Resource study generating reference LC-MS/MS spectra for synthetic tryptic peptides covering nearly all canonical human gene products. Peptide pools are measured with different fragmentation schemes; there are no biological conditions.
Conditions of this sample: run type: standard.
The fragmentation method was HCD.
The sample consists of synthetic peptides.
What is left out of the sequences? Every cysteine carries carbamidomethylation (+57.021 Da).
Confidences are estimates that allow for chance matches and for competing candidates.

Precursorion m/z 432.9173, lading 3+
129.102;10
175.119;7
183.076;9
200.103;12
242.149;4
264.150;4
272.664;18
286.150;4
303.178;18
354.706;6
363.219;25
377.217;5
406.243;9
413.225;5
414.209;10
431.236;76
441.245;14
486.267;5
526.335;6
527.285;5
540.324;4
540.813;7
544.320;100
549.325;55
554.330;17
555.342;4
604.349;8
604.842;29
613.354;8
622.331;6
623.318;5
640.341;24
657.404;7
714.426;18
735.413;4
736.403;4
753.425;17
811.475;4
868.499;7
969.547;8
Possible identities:
1. AQKTGPGILQQR [0.99]
Chemical formula: C55H97N19O17
Monoisotopic mass: 1295.7310 Da
Precursor error: -0.7 ppm
Explained intensity: 85%
Bonds covered: 11 of 11
Precursor neutral mass: 1295.730 Da
Order not shown by the fragments: none
Fragment matches: 175.12 -> y1, 303.18 -> y2, 431.24 -> y3, 544.32 -> y4, 272.66 -> y4++, 657.40 -> y5, 714.43 -> y6, 811.48 -> y7, 406.24 -> y7++, 868.50 -> y8, 969.55 -> y9, 549.33 -> y10++, 613.35 -> y11++, 200.10 -> b2, 486.27 -> b5, 640.34 -> b7, 753.43 -> b8, 377.22 -> b8++, 286.15 -> y2-NH3, 413.23 -> y3-H2O, 414.21 -> y3-NH3, 264.15 -> y4-NH3++, 540.32 -> y10-H2O++, 540.81 -> y10-NH3++, 604.35 -> y11-H2O++, 604.84 -> y11-NH3++, 183.08 -> b2-NH3, 622.33 -> b7-H2O, 623.32 -> b7-NH3, 735.41 -> b8-H2O, 736.40 -> b8-NH3, 242.15 -> LQ internal